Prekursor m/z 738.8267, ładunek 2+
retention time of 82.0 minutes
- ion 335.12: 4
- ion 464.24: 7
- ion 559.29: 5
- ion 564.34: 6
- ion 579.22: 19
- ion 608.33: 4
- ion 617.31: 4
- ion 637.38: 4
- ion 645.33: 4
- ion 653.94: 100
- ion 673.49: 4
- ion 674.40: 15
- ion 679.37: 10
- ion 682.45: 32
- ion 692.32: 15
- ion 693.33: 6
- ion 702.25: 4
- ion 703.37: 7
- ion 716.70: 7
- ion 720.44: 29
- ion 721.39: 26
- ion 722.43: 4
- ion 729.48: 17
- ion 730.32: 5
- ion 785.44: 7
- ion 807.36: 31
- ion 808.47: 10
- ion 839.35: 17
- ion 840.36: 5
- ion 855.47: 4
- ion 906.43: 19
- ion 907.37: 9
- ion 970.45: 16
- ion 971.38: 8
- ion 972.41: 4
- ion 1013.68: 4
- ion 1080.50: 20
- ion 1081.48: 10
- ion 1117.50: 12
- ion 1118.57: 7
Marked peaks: 335.12 y2 | 464.24 y3 | 579.22 y4 | 692.32 y5 | 807.36 y6 | 906.43 y7 | 1080.50 y8 | 653.94 y10^2 | 682.45 y11^2 | 785.44 b7 | 674.40 y5-H2O | 693.33 y5+i | 808.47 y6+i | 907.37 y7+i | 1081.48 y8+i
Likeliest peptide: IGPEC(+71.04)VDIDEC(+57.02)R (probable, 90%)
Theoretical neutral mass: 1475.6385 Da | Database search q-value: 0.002 | Protein match: EGF-containing fibulin-like extracellular matrix protein 2 (EFEMP2, O95967) | Location: 158-169 | Protein's organism: Homo sapiens | Precursor neutral mass: 1475.639 Da | Order not fixed by the main ion series: P3-E4, C11-R12

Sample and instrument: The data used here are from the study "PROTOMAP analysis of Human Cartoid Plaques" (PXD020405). The sample derives from Homo sapiens. Conditions of this sample: material: carotid atherosclerotic plaque tissue; clinical group: carotid atherosclerosis; method: SDS-PAGE in-gel tryptic digest, label-free LC-MS/MS; fraction: gel band 9. The peptides result from digestion with trypsin. Fragmentation by CID. Fragment tolerance: 0.5 m/z.